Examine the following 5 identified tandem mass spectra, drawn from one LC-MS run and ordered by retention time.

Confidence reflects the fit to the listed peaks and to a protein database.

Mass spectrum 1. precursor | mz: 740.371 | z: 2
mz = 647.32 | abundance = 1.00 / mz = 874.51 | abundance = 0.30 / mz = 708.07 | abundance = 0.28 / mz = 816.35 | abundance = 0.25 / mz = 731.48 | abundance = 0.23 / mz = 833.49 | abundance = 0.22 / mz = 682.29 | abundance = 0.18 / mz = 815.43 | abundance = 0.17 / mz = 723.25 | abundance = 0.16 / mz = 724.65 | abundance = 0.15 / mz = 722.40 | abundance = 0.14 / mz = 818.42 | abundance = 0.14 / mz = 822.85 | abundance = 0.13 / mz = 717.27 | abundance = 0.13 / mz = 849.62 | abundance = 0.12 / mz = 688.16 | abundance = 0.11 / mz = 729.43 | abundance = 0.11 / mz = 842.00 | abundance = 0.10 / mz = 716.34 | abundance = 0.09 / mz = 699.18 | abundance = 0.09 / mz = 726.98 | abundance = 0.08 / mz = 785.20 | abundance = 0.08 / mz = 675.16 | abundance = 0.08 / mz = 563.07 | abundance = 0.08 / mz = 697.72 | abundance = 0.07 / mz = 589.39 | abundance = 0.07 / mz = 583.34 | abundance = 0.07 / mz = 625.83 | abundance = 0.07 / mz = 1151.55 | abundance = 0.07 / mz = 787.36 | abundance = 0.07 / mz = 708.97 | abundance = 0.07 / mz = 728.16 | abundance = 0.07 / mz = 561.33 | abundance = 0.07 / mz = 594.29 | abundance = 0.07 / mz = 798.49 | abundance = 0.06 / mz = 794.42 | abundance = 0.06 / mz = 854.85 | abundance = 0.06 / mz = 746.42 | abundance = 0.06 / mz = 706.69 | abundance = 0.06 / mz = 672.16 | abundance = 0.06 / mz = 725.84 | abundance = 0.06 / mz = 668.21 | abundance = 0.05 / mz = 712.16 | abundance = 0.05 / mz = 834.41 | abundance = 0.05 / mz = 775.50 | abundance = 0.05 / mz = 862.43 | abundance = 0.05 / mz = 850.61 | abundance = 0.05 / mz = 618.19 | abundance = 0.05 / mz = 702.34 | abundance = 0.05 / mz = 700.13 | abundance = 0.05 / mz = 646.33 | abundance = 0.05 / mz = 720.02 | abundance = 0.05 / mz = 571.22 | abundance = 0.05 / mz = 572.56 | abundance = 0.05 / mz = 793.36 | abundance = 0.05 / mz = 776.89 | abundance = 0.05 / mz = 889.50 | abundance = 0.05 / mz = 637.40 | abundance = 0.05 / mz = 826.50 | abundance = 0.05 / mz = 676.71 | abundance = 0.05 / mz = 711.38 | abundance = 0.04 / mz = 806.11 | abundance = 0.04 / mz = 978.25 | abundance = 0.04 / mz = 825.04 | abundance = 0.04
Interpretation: IGGTNYQVPM[+15.9949]EVR
Certainty: 0.90
Also possible: none in contention
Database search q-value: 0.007; From protein: Small ribosomal subunit protein uS7 (rpsG, Q4AAQ5); Residues: 80-92; Observed mass: 1478.727 Da
Annotation:
| m/z | ion |
|---|---|
| 647.32 | y5 |
| 746.42 | y6 |
| 874.51 | y7 |
| 1151.55 | y9 |
| 833.49 | b8 |
| 729.43 | y6-NH3 |
| 589.39 | b6-NH3 |
| 716.34 | b7-H2O |
| 717.27 | b7-NH3 |
| 815.43 | b8-H2O |
| 816.35 | b8-NH3 |
| 731.48 | prec-H2O(2+) |
| 834.41 | b8 isotope |

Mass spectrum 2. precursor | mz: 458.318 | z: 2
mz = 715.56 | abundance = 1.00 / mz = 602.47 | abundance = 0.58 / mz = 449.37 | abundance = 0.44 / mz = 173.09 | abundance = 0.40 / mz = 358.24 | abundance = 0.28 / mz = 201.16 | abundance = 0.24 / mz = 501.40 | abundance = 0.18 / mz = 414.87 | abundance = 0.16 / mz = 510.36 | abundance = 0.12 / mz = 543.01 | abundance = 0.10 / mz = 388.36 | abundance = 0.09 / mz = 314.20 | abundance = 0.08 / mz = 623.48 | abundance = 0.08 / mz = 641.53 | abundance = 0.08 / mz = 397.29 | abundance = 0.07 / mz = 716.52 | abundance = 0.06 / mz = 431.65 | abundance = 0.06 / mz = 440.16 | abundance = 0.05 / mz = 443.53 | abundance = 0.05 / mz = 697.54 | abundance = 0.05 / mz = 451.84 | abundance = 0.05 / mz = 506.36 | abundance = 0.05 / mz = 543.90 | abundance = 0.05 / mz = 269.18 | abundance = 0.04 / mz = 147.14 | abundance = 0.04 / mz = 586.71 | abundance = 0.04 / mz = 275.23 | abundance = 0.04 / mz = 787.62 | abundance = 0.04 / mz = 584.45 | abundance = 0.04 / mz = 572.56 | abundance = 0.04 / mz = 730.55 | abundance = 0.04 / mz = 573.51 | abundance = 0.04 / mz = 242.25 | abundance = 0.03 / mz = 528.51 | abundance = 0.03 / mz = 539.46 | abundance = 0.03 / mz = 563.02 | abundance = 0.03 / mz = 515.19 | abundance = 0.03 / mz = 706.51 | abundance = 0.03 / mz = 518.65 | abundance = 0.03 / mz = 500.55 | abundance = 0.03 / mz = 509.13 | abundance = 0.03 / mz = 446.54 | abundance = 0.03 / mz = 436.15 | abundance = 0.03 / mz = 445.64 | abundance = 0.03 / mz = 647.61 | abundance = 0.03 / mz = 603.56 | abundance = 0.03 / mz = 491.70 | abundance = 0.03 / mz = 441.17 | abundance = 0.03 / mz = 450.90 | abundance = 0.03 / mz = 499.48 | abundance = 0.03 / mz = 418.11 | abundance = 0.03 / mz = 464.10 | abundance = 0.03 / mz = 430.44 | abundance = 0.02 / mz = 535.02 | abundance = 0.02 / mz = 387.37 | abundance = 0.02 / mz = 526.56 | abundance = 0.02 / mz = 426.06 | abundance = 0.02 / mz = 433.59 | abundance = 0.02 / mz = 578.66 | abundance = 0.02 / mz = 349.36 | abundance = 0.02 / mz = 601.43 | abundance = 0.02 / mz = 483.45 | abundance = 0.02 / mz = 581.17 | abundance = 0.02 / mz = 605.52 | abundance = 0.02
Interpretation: SLLTILKK
Certainty: 0.99
Also possible: none in contention
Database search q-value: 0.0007; From protein: Large ribosomal subunit protein uL2 (rplB, Q4AAE3); Residues: 33-40; Observed mass: 914.621 Da
Annotation:
| m/z | ion |
|---|---|
| 147.14 | y1 |
| 275.23 | y2 |
| 388.36 | y3 |
| 501.40 | y4 |
| 602.47 | y5 |
| 715.56 | y6 |
| 358.24 | y6(2+) |
| 414.87 | y7(2+) |
| 201.16 | b2 |
| 314.20 | b3 |
| 641.53 | b6 |
| 584.45 | y5-H2O |
| 697.54 | y6-H2O |
| 397.29 | b4-H2O |
| 510.36 | b5-H2O |
| 623.48 | b6-H2O |
| 173.09 | a2 |
| 449.37 | prec-H2O(2+) |
| 603.56 | y5 isotope |
| 716.52 | y6 isotope |

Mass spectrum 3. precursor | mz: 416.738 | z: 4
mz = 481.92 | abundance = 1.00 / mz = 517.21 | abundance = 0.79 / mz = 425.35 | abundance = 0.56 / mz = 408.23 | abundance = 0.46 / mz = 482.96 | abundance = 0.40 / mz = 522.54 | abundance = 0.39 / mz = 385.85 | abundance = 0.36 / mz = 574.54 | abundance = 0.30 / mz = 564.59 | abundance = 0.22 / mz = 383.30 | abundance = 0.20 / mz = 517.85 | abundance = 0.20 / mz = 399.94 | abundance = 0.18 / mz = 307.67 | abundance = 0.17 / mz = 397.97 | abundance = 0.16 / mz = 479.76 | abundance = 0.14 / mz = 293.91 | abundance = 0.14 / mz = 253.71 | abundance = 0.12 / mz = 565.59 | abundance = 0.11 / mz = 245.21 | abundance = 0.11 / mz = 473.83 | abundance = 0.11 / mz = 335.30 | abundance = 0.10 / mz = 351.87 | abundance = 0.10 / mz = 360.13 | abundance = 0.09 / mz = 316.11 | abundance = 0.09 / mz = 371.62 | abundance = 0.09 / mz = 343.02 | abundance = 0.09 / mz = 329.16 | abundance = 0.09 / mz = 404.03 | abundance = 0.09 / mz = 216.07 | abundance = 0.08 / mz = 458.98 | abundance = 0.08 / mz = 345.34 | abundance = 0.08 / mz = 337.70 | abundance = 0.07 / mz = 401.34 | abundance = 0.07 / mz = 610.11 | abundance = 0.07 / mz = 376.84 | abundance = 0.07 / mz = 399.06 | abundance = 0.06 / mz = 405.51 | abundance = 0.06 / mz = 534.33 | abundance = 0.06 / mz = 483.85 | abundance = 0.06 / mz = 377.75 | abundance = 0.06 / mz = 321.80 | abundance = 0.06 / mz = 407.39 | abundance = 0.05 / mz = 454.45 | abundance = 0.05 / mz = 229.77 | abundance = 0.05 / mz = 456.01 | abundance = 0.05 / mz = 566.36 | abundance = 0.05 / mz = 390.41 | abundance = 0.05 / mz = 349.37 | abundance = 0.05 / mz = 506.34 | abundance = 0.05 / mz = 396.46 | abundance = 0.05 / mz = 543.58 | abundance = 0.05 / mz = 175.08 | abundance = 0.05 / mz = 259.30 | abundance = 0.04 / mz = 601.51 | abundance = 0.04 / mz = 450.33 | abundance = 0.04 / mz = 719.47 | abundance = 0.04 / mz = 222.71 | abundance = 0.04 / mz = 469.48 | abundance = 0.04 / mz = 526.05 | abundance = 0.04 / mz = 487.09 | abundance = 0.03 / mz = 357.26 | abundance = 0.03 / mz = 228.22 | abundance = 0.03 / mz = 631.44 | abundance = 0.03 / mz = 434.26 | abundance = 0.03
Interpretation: VKAFANALRDQGVKF
Certainty: 0.99
Also possible: none in contention
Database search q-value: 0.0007; From protein: Large ribosomal subunit protein uL18 (rplR, Q4AAF6); Residues: 107-121; Observed mass: 1662.923 Da
Annotation:
| m/z | ion |
|---|---|
| 450.33 | y4 |
| 425.35 | y7(2+) |
| 481.92 | y8(2+) |
| 345.34 | y9(3+) |
| 574.54 | y10(2+) |
| 479.76 | y13(3+) |
| 522.54 | y14(3+) |
| 228.22 | b2 |
| 631.44 | b6 |
| 351.87 | b7(2+) |
| 408.23 | b8(2+) |
| 517.21 | y9(2+) or b5 |

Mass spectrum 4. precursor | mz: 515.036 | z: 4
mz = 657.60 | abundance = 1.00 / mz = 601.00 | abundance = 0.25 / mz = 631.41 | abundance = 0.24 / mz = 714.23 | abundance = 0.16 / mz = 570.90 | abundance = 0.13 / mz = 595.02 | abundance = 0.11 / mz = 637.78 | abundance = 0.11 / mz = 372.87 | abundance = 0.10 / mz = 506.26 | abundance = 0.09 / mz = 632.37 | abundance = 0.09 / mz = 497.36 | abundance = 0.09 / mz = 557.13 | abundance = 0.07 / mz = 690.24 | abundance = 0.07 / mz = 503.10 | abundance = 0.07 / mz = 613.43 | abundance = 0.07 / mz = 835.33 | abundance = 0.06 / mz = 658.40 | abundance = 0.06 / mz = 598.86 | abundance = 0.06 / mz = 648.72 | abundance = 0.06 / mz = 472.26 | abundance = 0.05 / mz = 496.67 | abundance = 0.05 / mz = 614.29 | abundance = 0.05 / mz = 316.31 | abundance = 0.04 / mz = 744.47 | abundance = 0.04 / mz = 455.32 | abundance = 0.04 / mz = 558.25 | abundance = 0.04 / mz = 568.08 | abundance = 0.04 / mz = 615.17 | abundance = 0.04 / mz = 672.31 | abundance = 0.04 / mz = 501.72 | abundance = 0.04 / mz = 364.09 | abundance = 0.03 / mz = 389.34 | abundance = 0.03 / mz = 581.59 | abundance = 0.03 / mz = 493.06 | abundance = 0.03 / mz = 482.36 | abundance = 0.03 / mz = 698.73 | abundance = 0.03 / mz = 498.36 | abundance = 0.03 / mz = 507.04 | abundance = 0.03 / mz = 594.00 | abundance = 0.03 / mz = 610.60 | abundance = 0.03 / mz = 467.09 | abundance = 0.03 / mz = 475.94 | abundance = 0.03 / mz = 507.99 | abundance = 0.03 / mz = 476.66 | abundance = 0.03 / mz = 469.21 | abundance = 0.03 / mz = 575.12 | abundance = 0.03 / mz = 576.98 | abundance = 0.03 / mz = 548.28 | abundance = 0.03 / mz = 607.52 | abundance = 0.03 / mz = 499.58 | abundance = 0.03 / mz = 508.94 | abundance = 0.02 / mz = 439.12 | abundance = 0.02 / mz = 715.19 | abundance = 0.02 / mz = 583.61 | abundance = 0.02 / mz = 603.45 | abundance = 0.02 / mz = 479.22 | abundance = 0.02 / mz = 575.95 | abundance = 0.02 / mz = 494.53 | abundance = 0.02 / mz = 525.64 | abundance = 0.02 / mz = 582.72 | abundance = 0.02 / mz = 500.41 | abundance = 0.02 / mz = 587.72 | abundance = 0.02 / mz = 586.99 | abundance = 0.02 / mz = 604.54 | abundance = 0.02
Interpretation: DKIETTVRAEGLINQLEK
Certainty: 0.99
Also possible: none in contention
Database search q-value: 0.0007; From protein: Chaperone protein DnaK (dnaK, Q4AAR4); Residues: 503-520; Observed mass: 2056.115 Da
Annotation:
| m/z | ion |
|---|---|
| 631.41 | y5 |
| 744.47 | y6 |
| 372.87 | y6(2+) |
| 601.00 | b11(2+) |
| 657.60 | b12(2+) |
| 714.23 | b13(2+) |
| 595.02 | b16(3+) |
| 637.78 | b17(3+) |
| 632.37 | y5 isotope |

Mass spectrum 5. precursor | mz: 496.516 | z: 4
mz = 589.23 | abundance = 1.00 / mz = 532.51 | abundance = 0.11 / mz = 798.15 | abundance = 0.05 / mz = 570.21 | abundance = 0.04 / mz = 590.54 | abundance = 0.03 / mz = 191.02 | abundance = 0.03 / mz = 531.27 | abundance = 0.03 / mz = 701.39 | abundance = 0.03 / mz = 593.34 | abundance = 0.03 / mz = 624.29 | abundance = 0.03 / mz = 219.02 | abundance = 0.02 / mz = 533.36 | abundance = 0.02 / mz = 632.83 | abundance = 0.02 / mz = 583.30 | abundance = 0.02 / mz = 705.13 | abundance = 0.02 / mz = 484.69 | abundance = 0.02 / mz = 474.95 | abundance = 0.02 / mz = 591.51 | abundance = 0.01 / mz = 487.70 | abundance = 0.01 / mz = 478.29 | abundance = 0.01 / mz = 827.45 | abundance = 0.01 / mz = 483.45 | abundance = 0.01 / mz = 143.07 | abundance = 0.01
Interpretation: SMGISVNLEHDVIGIDRK
Certainty: 0.90
Also possible: none in contention
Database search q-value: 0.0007; From protein: NADH oxidase (nox, Q4AAP9); Residues: 68-85; Observed mass: 1982.035 Da
Annotation:
| m/z | ion |
|---|---|
| 531.27 | y4 |
| 701.39 | y6 |
| 798.15 | y14(2+) |
| 532.51 | y14(3+) |
| 589.23 | y16(3+) |
| 219.02 | b2 |
| 191.02 | a2 |

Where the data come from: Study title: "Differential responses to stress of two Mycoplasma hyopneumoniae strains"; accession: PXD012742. Organisms in this study: Mesomycoplasma hyopneumoniae J and Mesomycoplasma hyopneumoniae 7448. Protein extracts TCA-acetone precipitated, urea solubilised, reduced, alkylated, trypsin digested, HLB desalted; nanoLC on PepMap C18 with Orbitrap Elite data-dependent top-15 MS/MS, two technical replicates per biological replicate. Experimental condition: strain: 7448; treatment: control (no stress). The protease here was trypsin. MS instrument: LTQ Orbitrap Elite | fragmentation: CID. Fragment masses are of low resolution, good to about 0.5 m/z.